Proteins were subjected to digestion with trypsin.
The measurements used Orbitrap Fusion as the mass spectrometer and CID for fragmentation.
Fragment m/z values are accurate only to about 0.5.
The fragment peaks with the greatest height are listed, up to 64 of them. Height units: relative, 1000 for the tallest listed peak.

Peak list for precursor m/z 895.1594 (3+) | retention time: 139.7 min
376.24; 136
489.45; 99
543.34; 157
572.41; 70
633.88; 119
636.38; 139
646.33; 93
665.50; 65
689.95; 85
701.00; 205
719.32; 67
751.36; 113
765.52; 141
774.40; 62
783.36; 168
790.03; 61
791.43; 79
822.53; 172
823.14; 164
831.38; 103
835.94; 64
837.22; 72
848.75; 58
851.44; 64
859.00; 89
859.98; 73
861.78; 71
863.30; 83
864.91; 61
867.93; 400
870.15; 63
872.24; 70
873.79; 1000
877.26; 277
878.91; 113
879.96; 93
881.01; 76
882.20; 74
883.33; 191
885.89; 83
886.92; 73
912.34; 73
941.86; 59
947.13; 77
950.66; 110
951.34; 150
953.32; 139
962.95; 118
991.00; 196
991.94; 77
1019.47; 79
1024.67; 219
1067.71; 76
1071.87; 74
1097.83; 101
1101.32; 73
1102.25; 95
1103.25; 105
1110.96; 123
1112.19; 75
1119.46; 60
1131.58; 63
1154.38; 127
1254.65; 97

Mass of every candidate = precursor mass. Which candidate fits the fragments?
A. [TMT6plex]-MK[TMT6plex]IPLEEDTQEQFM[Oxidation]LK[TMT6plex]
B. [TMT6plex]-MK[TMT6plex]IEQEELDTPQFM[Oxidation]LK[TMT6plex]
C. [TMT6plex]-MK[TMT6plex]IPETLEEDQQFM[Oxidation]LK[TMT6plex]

C, that is, [TMT6plex]-MK[TMT6plex]IPETLEEDQQFM[Oxidation]LK[TMT6plex].

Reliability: very high, 99%
What each peak is:
mz,ion
376.24,y1
489.45,y2
636.38,y3
701.00,b8++
765.52,b9++
783.36,y4
823.14,b10++
831.38,b3
951.34,b12++
1024.67,b13++
1097.83,b14++
1154.38,y7 or b15++
1254.65,b7-NH3